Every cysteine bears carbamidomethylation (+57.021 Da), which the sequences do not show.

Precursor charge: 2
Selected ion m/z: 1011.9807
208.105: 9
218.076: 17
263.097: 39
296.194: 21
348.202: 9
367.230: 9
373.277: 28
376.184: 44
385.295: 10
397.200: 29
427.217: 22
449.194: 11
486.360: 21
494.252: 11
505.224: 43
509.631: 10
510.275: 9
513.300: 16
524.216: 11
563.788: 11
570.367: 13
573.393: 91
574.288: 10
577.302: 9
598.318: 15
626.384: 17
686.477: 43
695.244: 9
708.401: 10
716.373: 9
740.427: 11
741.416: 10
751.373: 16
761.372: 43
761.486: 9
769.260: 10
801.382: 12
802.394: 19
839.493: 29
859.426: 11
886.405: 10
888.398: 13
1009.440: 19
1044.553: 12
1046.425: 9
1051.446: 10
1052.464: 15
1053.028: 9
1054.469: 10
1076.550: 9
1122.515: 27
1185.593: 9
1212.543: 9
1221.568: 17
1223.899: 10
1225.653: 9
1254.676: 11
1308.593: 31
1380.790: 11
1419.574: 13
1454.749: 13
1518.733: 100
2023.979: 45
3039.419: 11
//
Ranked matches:
1. DFLEPLSGLYSCMLSYK - 90%
Mods: only the fixed ones
Molecular formula: C92H139N19O28S2
Precursor error: -0.5 ppm
Backbone bonds with an ion: 7 of 16
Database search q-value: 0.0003
Protein: Zona pellucida-binding protein 2 (Zpbp2, Q6X786)
Residues: 97-113
Organism: Mus musculus
Order taken from the database: D1-L3, P5-L6, S11-K17
Matched peaks: b3 376.184; internal EPLS 427.217; b4 505.224; internal LYSC 524.216; b7 802.394; b8 859.426; y7 888.398; y8 1051.446; y10 1221.568; y11 1308.593; y13 1518.733

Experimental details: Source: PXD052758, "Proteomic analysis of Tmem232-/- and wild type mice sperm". The sample was obtained from Mus musculus. The sample: material: sperm from caudal epididymis; time: 8 weeks old; multiplexed genotypes: Tmem232 knockout and wild type. Proteolytic enzyme: trypsin. MS instrument: timsTOF Pro. Processing: isotope clusters collapsed and converted to charge 1; other peaks left as measured.